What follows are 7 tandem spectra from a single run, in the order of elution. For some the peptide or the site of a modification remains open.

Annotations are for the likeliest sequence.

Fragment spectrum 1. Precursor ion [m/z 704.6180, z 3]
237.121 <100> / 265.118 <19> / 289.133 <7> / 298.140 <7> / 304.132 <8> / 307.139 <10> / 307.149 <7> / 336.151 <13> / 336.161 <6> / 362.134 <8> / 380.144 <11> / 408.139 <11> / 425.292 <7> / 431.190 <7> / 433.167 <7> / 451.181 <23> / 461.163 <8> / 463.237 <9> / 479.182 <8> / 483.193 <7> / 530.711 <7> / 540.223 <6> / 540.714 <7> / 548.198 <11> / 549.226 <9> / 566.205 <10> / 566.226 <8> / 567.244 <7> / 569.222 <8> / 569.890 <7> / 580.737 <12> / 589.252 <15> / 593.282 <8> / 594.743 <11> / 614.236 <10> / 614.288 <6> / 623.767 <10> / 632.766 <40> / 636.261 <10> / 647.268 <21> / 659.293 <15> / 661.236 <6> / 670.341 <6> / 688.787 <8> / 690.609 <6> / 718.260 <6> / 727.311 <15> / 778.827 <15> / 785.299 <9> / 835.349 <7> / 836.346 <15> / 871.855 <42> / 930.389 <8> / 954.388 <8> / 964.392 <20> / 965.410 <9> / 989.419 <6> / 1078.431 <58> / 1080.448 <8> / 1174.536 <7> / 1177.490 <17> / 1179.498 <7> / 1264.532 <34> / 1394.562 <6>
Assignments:
y2 +C[Carbamidomethyl]K 307.139
y4 +GV 463.237
b2 +TY 265.118
b3 +A 336.151
b4 +D 451.181
b5 +Y 614.236
y2-H2O 289.133
y10-H2O 1264.532
y10-H2O²⁺ 632.766
b4-H2O 433.167
a2 237.121
internal-YES-H2O 362.134
internal-YES 380.144
internal-DYE 408.139
Leading candidate: TYADYESVNEC[Carbamidomethyl]M[Carbamidomethyl]EGVC[Carbamidomethyl]K, probability 15%; else TYADYESVNE[Carbamidomethyl]C[Carbamidomethyl]MEGVC[Carbamidomethyl]K, probability 10%; else TYADYESVNEC[Carbamidomethyl]ME[Carbamidomethyl]GVC[Carbamidomethyl]K, probability 5%; else TYADYE[Carbamidomethyl]SVNEC[Carbamidomethyl]MEGVC[Carbamidomethyl]K, probability 5%; else something unlisted, probability 65%
Measured neutral mass: 2110.832 Da

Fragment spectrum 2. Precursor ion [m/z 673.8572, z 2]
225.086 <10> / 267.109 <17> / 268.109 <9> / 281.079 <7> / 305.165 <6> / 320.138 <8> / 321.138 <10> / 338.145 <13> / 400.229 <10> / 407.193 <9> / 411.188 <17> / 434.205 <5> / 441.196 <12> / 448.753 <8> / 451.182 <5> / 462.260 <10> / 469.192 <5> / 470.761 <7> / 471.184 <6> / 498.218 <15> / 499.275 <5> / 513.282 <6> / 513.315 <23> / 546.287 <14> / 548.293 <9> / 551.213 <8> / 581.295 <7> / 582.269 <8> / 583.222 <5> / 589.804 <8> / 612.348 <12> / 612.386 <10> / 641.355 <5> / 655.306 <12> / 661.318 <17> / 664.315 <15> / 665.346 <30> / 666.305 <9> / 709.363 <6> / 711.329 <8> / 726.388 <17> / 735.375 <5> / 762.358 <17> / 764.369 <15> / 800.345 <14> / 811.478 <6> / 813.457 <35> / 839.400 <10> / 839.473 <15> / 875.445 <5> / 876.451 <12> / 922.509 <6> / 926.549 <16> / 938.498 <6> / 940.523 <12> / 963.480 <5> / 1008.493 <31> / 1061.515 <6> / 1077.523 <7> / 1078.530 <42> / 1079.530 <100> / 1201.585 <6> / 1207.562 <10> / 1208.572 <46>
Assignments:
y3 +MEK 407.193
y6 +NLT 735.375
y8 +LD 963.480
b5 612.348
b6 +N 726.388
b7 +L 839.473
b8 +T 940.523
b8²⁺ 470.761
b6-NH3 709.363
b8-H2O 922.509
b8-NH3²⁺ 462.260
a7 811.478
precursor-NH3²⁺ 665.346
Leading candidate: RQVLDNLTMEK, probability 99%
Precursor mass error: -1.9 ppm; Bonds covered: 5 of 10; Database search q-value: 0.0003; Protein: Keratin, type I cytoskeletal 9 (KRT9, P35527); Measured neutral mass: 1345.700 Da; Residues whose order the peaks leave open: R1-V3, L4-D5, M9-K11

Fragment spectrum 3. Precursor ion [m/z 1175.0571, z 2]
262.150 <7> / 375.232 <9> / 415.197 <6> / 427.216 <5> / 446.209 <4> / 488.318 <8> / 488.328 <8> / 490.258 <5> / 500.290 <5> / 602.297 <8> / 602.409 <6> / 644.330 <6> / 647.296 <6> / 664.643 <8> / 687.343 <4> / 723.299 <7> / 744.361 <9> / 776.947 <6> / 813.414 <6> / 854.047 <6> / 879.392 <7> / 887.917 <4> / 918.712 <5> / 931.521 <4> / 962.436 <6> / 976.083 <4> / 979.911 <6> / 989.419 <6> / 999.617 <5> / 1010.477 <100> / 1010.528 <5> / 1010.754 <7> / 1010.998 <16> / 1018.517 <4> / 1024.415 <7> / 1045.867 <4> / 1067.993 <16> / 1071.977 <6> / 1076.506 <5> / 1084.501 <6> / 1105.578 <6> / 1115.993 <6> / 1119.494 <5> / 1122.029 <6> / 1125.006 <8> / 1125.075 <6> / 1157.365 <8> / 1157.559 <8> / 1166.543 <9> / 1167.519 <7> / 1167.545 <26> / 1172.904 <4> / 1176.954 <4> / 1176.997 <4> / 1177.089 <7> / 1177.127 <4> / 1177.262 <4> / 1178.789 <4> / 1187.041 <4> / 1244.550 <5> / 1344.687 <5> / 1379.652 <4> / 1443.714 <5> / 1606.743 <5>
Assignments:
y2 +SR 262.150
y3 +L 375.232
y4 +I 488.318
y8 931.521
y10 +SS 1105.578
y12 +NC[Carbamidomethyl] 1379.652
y18²⁺ 1010.477
y19²⁺ +D 1067.993
b4 427.216
b6 +PY 687.343
b7 +G 744.361
b10 +PEN 1084.501
precursor-NH3²⁺ 1166.543
internal-PPYG 415.197
Leading candidate: TIDPPYGPENC[Carbamidomethyl]SSSNEIILSR, probability 99%
Precursor mass error: +1.8 ppm; Bonds covered: 12 of 20; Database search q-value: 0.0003; Protein: Gem-associated protein 6 (GEMIN6, Q8WXD5); Measured neutral mass: 2348.100 Da; Residues whose order the peaks leave open: T1-I2, P5-Y6, P8-E9, S14-I17, S20-R21

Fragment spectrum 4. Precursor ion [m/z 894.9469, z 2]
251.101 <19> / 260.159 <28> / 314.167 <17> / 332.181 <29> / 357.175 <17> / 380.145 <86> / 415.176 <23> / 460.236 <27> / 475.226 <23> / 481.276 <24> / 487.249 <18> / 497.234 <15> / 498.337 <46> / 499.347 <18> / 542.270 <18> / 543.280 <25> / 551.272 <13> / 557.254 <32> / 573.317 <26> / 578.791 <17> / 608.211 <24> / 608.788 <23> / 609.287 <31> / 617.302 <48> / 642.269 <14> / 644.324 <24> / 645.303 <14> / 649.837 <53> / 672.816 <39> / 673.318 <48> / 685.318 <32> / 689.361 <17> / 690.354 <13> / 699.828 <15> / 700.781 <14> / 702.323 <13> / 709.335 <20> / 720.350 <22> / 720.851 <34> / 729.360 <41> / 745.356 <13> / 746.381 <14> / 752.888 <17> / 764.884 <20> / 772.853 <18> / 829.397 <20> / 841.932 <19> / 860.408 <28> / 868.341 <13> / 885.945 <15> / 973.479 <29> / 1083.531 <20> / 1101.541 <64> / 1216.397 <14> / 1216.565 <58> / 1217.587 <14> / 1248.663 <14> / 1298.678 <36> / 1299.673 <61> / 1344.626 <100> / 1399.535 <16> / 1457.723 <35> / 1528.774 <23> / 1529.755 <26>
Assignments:
y3 +AEL 332.181
y5 +QI 573.317
b5 543.280
b6 +T 644.324
b8 +TD 860.408
b9 +L 973.479
b9²⁺ 487.249
b10 +Q 1101.541
b10²⁺ 551.272
b11 +D 1216.565
b11²⁺ 608.788
b12 +Q 1344.626
b12²⁺ 672.816
b13 +I 1457.723
b13²⁺ 729.360
b14²⁺ +A 764.884
b15²⁺ +E 829.397
y3-H2O 314.167
b10-H2O 1083.531
b10-H2O²⁺ 542.270
b13-H2O²⁺ 720.350
b13-NH3²⁺ 720.851
precursor-H2O²⁺ 885.945
internal-DLQ 357.175
b11²⁺ iso1 609.287
b12²⁺ iso1 673.318
Leading candidate: KLDGETTDLQDQIAEL, probability 99%
Precursor mass error: +0.2 ppm; Bonds covered: 10 of 15; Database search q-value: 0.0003; Protein: Myosin-10 (MYH10, P35580); Measured neutral mass: 1787.879 Da; Residues whose order the peaks leave open: K1-E5, T7-D8

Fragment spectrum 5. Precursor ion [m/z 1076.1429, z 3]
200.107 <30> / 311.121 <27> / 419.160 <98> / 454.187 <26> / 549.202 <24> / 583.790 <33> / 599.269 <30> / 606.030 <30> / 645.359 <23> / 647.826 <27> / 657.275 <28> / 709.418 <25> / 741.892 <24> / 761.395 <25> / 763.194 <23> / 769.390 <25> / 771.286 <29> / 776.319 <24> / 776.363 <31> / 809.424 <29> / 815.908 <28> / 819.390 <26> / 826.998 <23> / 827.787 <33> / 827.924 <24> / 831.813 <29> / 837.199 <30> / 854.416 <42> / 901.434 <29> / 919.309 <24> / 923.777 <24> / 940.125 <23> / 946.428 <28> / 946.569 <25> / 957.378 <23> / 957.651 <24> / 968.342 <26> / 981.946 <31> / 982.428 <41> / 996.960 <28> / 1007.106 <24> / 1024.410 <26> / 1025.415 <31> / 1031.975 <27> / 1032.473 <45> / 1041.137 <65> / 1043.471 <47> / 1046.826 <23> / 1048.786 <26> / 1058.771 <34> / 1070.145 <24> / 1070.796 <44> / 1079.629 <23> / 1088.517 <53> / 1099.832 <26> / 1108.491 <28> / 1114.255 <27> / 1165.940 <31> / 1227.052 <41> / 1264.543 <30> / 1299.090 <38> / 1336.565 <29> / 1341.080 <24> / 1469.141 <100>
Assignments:
y5 645.359
y16²⁺ 946.428
y17²⁺ +A 981.946
y25²⁺ 1469.141
b3 +[Carbamidomethyl]-MTE 419.160
b6 +EEV 776.319
b10 1264.543
precursor-H2O³⁺ 1070.145
Leading candidate: [Carbamidomethyl]-MTEEEVEM[Oxidation]LVAGHEDSNGC[Carbamidomethyl]INYEELVR, probability 25%; else something unlisted, probability 75%
Measured neutral mass: 3225.407 Da

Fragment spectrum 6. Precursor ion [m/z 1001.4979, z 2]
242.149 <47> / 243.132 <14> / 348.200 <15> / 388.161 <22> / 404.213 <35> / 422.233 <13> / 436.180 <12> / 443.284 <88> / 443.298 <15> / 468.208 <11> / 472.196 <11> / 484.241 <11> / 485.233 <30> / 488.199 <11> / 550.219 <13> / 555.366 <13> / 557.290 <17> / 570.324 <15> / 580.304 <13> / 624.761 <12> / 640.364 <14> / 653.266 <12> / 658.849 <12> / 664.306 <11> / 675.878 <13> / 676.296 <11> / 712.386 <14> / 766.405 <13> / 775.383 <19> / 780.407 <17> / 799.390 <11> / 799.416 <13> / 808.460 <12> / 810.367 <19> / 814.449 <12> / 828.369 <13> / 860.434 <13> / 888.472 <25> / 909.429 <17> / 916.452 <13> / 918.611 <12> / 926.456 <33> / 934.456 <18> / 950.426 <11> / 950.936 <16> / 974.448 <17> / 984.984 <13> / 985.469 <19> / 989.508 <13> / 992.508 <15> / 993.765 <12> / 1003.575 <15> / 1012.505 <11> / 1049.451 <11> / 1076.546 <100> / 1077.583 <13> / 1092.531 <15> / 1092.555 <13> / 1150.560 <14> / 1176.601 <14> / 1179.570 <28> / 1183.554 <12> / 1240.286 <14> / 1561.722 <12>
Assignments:
y3 +AE[Carbamidomethyl]K 404.213
y6 +LEE 775.383
y7 +L 888.472
y8 +T 989.508
y9 +S 1076.546
b2 +LQ 242.149
b4 +NE 485.233
b8 926.456
b4-NH3 468.208
b5-H2O 580.304
b7-NH3 810.367
b8-NH3 909.429
Leading candidate: LQNELDNVSTLLEEAE[Carbamidomethyl]K, probability 35%; else something unlisted, probability 65%
Measured neutral mass: 2000.981 Da

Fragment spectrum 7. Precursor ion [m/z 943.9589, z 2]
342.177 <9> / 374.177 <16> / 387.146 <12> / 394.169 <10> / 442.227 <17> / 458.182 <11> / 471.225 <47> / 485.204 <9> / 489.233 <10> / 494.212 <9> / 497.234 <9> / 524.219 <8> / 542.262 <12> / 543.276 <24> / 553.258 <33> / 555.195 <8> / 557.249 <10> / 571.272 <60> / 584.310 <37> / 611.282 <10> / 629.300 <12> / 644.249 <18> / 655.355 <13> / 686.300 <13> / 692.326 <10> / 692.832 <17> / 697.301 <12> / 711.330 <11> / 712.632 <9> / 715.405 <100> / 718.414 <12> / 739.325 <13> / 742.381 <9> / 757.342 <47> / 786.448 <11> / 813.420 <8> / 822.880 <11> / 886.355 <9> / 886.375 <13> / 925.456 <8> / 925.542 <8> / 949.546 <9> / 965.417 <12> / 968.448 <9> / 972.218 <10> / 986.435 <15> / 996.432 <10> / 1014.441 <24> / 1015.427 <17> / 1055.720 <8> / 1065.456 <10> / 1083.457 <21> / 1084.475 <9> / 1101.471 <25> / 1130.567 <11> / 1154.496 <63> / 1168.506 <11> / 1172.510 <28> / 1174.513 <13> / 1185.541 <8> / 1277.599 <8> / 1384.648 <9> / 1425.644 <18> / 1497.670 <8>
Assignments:
y6 715.405
y7 +A 786.448
y11 1130.567
b4 387.146
b5 +A 458.182
b6 +I 571.272
b7 +D 686.300
b8 +A 757.342
b9 +E 886.375
b11 +GA 1014.441
b12 +S 1101.471
b13 +A 1172.510
b6-H2O 553.258
b8-H2O 739.325
b11-H2O 996.432
b12-H2O 1083.457
b13-H2O 1154.496
a6 543.276
internal-LME 374.177
internal-PLME 471.225
internal-PLMEL 584.310
Leading candidate: EAADAIDAEGASAPLMELL, probability 99%
Precursor mass error: +2.8 ppm; Bonds covered: 9 of 18; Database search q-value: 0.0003; Protein: Junction plakoglobin (JUP, P14923); Measured neutral mass: 1885.903 Da; Residues whose order the peaks leave open: E1-D4, G10-A11, P14-L19

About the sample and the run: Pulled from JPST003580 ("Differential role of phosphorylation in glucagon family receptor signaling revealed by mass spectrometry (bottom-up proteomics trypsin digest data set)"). Species of origin: Homo sapiens. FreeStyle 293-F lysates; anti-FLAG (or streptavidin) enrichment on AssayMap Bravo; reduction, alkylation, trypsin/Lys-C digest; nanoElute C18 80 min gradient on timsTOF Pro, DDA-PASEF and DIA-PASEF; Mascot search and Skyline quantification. Recorded for this sample: strain: FreeStyle 293-F; material: cells; treatment: vehicle (DMSO); time: 10 min. Digestion: trypsin.